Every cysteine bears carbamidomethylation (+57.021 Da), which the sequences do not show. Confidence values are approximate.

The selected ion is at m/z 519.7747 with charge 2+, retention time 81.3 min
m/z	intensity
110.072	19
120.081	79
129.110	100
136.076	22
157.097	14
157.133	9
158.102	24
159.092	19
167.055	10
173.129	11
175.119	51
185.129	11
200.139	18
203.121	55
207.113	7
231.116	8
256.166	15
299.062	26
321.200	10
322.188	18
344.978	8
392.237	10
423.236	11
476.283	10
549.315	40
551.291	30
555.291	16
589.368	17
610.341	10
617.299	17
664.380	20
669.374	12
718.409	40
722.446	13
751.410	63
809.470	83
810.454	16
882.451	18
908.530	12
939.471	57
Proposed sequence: VGMSIQTFR
How sure: 0.99
Modifications: none
Calculated mass: 1037.5328 Da
Matched intensity: 35%
Bonds covered: 8 of 8
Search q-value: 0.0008
From protein: Cytosolic 10-formyltetrahydrofolate dehydrogenase (ALDH1L1, O75891)
Residues: 523-531
Precursor neutral mass: 1037.535 Da
Termini: one end was not made by the enzyme
Residues whose order the peaks leave open: none
Peak identities:
- 175.12: y1
- 322.19: y2
- 423.24: y3
- 551.29: y4
- 664.38: y5
- 751.41: y6
- 882.45: y7
- 939.47: y8
- 157.10: b2
- 120.08: imm F

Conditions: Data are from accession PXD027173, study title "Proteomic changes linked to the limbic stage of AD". This one is from Homo sapiens. Cryostat sections lysed in SDS/DTT, alkylated, ethanol precipitated; lysines chemically acetylated with NAS-d3 for global/acetylome, or Fe(III)-IMAC phosphopeptide enrichment; tryptic digestion; nanoLC C18 on Q Exactive HF-X, top20 or top15 DDA. Conditions of this sample: material: brain tissue, entorhinal cortex; clinical group: Alzheimer's disease (Braak stage III-IV); extract: NAS-d3 chemical acetylation, unenriched peptides (global proteome and acetylome). Protease: trypsin. Precursors were fragmented using HCD.